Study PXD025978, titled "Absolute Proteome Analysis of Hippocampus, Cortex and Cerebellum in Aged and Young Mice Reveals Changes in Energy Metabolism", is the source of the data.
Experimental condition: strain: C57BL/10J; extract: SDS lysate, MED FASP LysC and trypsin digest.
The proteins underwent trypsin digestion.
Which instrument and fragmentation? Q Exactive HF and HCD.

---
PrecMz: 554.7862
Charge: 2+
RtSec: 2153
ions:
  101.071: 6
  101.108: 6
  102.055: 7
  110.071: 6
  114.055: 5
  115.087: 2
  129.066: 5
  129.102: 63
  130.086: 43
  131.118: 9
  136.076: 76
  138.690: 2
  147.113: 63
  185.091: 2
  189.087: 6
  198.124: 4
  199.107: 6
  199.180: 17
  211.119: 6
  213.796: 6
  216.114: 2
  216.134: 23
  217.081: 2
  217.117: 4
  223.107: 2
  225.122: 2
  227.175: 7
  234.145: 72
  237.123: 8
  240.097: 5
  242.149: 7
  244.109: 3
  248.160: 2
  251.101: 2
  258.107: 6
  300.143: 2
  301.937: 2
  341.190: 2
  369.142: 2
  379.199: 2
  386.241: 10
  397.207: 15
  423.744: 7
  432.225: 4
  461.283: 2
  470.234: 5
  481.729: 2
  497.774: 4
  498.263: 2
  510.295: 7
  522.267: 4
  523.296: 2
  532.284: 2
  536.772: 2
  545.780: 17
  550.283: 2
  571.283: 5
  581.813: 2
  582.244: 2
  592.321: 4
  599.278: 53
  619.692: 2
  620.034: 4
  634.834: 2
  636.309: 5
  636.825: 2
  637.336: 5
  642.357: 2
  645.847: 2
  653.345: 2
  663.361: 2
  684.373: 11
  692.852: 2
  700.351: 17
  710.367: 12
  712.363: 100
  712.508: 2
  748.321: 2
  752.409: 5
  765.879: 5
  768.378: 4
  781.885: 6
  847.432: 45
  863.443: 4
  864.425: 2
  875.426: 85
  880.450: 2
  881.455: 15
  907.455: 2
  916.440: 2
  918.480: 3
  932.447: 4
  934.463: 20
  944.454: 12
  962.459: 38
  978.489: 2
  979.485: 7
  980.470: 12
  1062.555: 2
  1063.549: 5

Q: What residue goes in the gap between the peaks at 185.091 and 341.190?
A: Gap 156.099: arginine (R), residue mass 156.101.

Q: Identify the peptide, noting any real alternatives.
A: [Acetyl]-AAREELYSK [0.99]

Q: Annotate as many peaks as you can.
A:
712.363 → b(6)
875.426 → b(7)
136.076 → imm Y
234.145 → y(2)
129.102 → y(1)-H2O
147.113 → y(1)
599.278 → b(5)
847.432 → a(7)
130.086 → y(1)-NH3
962.459 → b(8)
216.134 → y(2)-H2O
934.463 → a(8)
545.780 → precursor-H2O(2+)
397.207 → y(3)
944.454 → b(8)-H2O
510.295 → y(4)
102.055 → imm E
101.108 → imm K
571.283 → a(5)
114.055 → b(1)
470.234 → b(4)
768.378 → y(6)
217.117 → y(2)-NH3
341.190 → b(3)
498.263 → y(8)(2+)
300.143 → b(5)(2+)
251.101 → internal YS
978.489 → y(8)-NH3
907.455 → y(7)-NH3
185.091 → b(2)
481.729 → b(8)(2+)
379.199 → y(3)-H2O
223.107 → internal YS-CO

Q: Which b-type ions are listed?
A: b1, b2, b3, b4, b5, b6, b7 and b8.

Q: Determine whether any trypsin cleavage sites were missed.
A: Uncut after R3; total 1.

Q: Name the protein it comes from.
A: Ubiquitin-associated and SH3 domain-containing protein B (Ubash3b, Q8BGG7), residues 2 to 10.